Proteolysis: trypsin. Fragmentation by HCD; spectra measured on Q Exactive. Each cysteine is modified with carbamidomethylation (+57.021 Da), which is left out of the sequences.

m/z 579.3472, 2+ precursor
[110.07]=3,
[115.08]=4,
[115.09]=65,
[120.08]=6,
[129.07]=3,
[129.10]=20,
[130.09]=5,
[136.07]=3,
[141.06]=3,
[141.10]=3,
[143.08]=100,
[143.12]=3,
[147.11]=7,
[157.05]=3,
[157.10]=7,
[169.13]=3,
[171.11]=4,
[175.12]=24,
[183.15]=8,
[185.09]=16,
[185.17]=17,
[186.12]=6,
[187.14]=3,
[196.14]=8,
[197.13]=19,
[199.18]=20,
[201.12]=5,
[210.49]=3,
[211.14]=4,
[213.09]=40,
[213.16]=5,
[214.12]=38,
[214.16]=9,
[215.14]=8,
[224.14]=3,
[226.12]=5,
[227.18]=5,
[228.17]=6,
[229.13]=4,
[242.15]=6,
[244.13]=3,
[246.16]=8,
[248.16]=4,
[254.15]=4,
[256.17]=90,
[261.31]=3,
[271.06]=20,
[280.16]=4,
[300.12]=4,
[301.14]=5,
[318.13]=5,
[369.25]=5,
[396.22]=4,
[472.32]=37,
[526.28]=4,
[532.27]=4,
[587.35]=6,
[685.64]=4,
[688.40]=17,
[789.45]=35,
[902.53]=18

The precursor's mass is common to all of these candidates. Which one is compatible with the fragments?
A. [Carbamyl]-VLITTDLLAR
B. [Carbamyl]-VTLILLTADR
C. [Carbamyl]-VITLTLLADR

A. Matched b and y ions per candidate: 10 for A, 4 for B and 6 for C.

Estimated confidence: probable
Explained peaks: a1 115.09, b1 143.08, y1 175.12, IT-CO internal 187.14, IT-H2O internal 197.13, LI-CO internal 199.18, IT internal 215.14, LI internal 227.18, a2 228.17, y2-NH3 229.13, y2 246.16, b2 256.17, TTD-H2O internal 300.12, TTD internal 318.13, b3 369.25, y4 472.32, y5 587.35, y6 688.40, y7 789.45, y8 902.53